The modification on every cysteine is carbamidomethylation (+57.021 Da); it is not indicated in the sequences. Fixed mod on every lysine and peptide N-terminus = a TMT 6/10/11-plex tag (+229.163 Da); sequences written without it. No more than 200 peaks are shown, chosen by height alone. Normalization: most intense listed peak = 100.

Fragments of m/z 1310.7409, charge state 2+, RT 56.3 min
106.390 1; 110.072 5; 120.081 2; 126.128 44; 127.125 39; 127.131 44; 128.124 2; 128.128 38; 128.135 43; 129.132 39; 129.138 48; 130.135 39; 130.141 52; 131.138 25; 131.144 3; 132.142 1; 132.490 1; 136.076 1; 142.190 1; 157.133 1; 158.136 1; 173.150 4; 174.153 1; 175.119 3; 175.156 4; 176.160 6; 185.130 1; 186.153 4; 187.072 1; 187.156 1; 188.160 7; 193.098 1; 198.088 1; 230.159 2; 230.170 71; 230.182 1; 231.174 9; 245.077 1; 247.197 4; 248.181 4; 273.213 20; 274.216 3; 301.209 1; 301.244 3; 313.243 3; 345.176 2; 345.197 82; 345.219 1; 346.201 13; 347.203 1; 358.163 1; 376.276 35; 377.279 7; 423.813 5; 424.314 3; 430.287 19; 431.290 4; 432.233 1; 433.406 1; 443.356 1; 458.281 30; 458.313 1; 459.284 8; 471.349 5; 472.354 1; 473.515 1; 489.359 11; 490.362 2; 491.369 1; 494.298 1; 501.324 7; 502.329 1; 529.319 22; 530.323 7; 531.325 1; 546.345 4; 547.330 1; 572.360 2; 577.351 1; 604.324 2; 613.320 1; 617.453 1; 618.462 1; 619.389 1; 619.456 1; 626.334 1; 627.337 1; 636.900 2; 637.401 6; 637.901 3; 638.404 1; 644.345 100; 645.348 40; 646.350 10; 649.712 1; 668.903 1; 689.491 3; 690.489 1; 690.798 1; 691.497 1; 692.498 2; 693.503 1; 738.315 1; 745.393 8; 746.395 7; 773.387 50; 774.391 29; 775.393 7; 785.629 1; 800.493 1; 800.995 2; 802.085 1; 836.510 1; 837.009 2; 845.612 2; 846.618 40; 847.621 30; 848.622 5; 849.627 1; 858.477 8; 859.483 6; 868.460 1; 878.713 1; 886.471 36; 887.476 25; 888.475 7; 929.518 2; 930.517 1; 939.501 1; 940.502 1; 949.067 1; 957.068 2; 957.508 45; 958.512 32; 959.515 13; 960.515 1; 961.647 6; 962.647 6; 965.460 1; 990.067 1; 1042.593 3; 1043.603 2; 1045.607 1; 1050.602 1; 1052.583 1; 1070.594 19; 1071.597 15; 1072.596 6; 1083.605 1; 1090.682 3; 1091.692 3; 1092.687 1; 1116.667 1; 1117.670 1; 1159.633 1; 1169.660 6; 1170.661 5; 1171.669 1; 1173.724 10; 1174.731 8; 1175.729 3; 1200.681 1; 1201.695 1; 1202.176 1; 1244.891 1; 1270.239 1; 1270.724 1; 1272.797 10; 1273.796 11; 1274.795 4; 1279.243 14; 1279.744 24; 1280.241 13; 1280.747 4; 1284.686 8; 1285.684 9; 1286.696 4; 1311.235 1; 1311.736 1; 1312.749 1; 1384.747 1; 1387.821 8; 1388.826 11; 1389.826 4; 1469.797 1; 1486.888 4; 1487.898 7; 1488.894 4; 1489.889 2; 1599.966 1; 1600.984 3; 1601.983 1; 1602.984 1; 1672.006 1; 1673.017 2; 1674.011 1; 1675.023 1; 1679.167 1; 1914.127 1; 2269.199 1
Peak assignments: 376.28 (y1 +K), 489.36 (y2 +L), 846.62 (y3 +K), 961.65 (y4 +D), 1090.68 (y5 +E), 345.20 (b1 +D), 458.28 (b2 +L), 529.32 (b3 +A), 644.35 (b4 +D), 773.39 (b5 +E), 886.47 (b6 +L), 957.51 (b7 +A), 1070.59 (b8 +L), 1169.66 (b9 +V), 1284.69 (b10 +D), 471.35 (y2-H2O), 1173.72 (y6-CH4SO), 1272.80 (y7-CH4SO), 1387.82 (y8-CH4SO), 1486.89 (y9-CH4SO), 1599.97 (y10-CH4SO), 626.33 (b4-H2O), 868.46 (b6-H2O), 939.50 (b7-H2O), 1052.58 (b8-H2O), 430.29 (a2), 501.32 (a3), 745.39 (a5), 858.48 (a6), 929.52 (a7), 1042.59 (a8), 157.13 (internal LA-CO), 185.13 (internal LA), 187.07 (internal AD), 245.08 (internal DE), 358.16 (internal DEL), 230.17 (tag ion), 126.13 (tag reporter), 127.13 (tag reporter), 127.13 (tag reporter), 128.12 (tag reporter), 128.13 (tag reporter), 128.14 (tag reporter), 129.13 (tag reporter), 129.14 (tag reporter), 130.14 (tag reporter), 130.14 (tag reporter), 131.14 (tag reporter), 131.14 (tag reporter), 132.14 (tag reporter isotope), 231.17 (tag ion isotope), 346.20 (b1 isotope), 347.20 (b1 2nd isotope), 377.28 (y1 isotope), 431.29 (a2 isotope), 459.28 (b2 isotope), 472.35 (y2-H2O isotope), 490.36 (y2 isotope), 491.37 (y2 2nd isotope), 502.33 (a3 isotope), 530.32 (b3 isotope), 531.33 (b3 2nd isotope), 645.35 (b4 isotope), 646.35 (b4 2nd isotope), 746.40 (a5 isotope), 774.39 (b5 isotope), 775.39 (b5 2nd isotope), 847.62 (y3 isotope), 848.62 (y3 2nd isotope), 849.63 (y3 3rd isotope), 859.48 (a6 isotope), 887.48 (b6 isotope), 888.48 (b6 2nd isotope), 930.52 (a7 isotope), 940.50 (b7-H2O isotope), 958.51 (b7 isotope), 959.52 (b7 2nd isotope), 960.52 (b7 3rd isotope), 962.65 (y4 isotope), 1043.60 (a8 isotope), 1071.60 (b8 isotope), 1072.60 (b8 2nd isotope), 1091.69 (y5 isotope), 1092.69 (y5 2nd isotope), 1170.66 (b9 isotope), 1171.67 (b9 2nd isotope), 1174.73 (y6-CH4SO isotope), 1175.73 (y6-CH4SO 2nd isotope), 1273.80 (y7-CH4SO isotope), 1274.80 (y7-CH4SO 2nd isotope), 1285.68 (b10 isotope), 1286.70 (b10 2nd isotope), 1388.83 (y8-CH4SO isotope), 1389.83 (y8-CH4SO 2nd isotope)
Possible identities:
1. DLADELALVDVM[Oxidation]EDKLK (99%)
Theoretical neutral mass: 2619.4650 Da
Intensity explained: 85%
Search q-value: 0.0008
Order not fixed by the main ion series: V11-M12

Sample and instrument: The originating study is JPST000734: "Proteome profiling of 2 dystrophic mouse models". Sampled organism(s): Mus musculus. Sample conditions: strain: C57BL/6 background; material: tibialis anterior muscle; health: mixed: healthy and Duchenne muscular dystrophy models; multiplexed genotypes: wild type, mdx, mdx52 (3 mice each); fraction: IEF fraction 14. Protease: trypsin. Peptides were fragmented with HCD and the spectra were recorded on Q Exactive.